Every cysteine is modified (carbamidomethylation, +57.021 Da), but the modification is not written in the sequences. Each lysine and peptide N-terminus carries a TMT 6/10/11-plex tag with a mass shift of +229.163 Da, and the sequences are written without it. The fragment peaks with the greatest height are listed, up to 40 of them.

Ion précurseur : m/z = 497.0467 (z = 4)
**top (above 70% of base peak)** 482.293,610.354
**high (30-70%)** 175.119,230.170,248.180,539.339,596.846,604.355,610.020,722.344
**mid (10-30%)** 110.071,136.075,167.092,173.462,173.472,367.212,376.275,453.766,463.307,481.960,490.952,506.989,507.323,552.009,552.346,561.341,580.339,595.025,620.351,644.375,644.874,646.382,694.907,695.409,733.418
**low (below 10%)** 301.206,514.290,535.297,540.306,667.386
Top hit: RPNPVLKPTGYER
Posterior probability: 99%
Not ruled out: none in contention
PTMs: only the fixed ones
Elemental formula: C84[13C]8H151N23[15N]2O23
Precursor error: -2.4 ppm
Bond coverage: 8 of 12
Order not shown by the fragments: R1-N3, P8-G10
Fragment matches: y1 (175.119) | intact tag (230.170) | y8(2+) (596.846) | y6 (722.344) | b12(3+) (604.355) | b3-17 (580.339) | b11(3+) (561.341) | y10(2+)+i (695.409) | y10(2+) (694.907) | b10(3+)+i (507.323) | b10(3+) (506.989) | imm Y (136.075) | y9(2+) (646.382) | y7(2+) (540.306)

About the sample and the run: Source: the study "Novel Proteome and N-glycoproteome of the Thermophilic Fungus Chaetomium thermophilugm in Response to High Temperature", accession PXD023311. Sample: Thermochaetoides thermophila. Sample conditions: strain: CGMCC 3.17990; material: mycelium; medium: CCM medium; time: 3 days growth; temperature: 30, 50 and 55 °C mixed in one TMT set; fraction: 14. The digesting enzyme was trypsin. How were the spectra acquired? On Q Exactive Plus, using HCD.